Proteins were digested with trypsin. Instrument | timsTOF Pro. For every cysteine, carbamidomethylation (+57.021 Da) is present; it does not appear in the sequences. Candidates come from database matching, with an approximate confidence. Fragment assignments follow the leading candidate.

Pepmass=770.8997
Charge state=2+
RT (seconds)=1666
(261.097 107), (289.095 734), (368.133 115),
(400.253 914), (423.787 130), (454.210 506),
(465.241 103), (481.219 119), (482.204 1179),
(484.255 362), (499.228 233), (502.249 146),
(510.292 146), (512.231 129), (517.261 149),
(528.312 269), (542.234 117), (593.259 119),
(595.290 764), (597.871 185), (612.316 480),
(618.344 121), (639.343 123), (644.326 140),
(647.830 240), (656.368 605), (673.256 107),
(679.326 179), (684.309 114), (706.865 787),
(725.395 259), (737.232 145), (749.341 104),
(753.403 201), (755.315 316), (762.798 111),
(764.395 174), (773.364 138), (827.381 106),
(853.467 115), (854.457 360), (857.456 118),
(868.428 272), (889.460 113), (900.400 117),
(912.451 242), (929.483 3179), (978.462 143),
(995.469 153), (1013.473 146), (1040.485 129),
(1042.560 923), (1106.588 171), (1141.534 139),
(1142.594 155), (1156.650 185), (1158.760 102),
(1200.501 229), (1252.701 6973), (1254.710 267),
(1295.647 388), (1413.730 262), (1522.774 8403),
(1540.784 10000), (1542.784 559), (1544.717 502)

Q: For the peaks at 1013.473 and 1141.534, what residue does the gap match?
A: The residue matching the gap of 128.061 is glutamine (Q), residue mass 128.059.

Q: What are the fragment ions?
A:
1540.784: parent
1252.701: y11
929.483: y8
482.204: b4-NH3
1042.560: y9
400.253: y4
706.865: y12++
595.290: b5-NH3
289.095: b2
656.368: y6
612.316: b5
1295.647: b11
484.255: internal CPLI
755.315: b6-NH3
528.312: y5
725.395: internal PLICLQ
912.451: y8-NH3
499.228: b4
995.469: b8-H2O
1013.473: b8
1141.534: b9
639.343: y6-NH3
618.344: y11-NH3++
481.219: b4-H2O
368.133: b3-H2O
261.097: a2
465.241: y8++

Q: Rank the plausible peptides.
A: QCPLICLQQPGVK - confident

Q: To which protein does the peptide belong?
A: DUF7707 domain-containing protein (PDIGIT_LOCUS2005, A0A9W4U531), residues 44 to 56.

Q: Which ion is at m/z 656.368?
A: Assignment for m/z 656.368: y6, i.e. the last 6 residues (QQPGVK), charge 1+.

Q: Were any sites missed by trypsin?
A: None.